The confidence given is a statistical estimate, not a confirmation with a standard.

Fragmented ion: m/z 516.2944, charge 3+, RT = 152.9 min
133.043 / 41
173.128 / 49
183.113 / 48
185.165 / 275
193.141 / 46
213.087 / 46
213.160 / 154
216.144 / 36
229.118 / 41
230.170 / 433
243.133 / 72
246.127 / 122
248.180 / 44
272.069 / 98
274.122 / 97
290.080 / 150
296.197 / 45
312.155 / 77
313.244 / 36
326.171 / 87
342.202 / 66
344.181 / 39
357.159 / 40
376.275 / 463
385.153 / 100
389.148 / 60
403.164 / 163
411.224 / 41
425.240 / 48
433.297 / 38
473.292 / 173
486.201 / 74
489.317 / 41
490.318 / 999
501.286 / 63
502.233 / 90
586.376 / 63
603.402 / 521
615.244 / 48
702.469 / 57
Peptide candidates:
1. LVEC(cam)LETVLNK(tmt): almost certain
Molecular formula: C65[13C]4H120N15[15N]O21S
Precursor error: -1.6 ppm
Matched intensity: 84%
Bond coverage: 7 of 10
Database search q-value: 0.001
From protein: AP-2 complex subunit alpha-1 (AP2A1, O95782)
Precursor neutral mass: 1545.861 Da
Order not shown by the fragments: L1-V2, L5-T7
Fragment assignments:
133.043 → immonium C(cam)
185.165 → a2
213.160 → b2
229.118 → internal VE
230.170 → cleaved tag
243.133 → internal LE
246.127 → internal C(cam)L-CO
272.069 → internal EC(cam)-H2O
274.122 → internal C(cam)L
290.080 → internal EC(cam)
326.171 → internal LET-H2O
342.202 → b3
344.181 → internal LET
376.275 → y1
385.153 → internal EC(cam)L-H2O
389.148 → internal VEC(cam)
403.164 → internal EC(cam)L
473.292 → y2-NH3
490.318 → y2
502.233 → b4
586.376 → y3-NH3
603.402 → y3
702.469 → y4

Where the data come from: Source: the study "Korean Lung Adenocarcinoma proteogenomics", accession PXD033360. Species: Homo sapiens. Sample conditions: material: lung tissue; clinical group: never-smoker lung adenocarcinoma without EGFR or ALK alteration; extract: tryptic peptides, high-pH reversed-phase fraction, global proteome; fraction: 20. Peptides were produced with trypsin as the protease. The mass spectrometer used was Q Exactive, with HCD as the fragmentation method.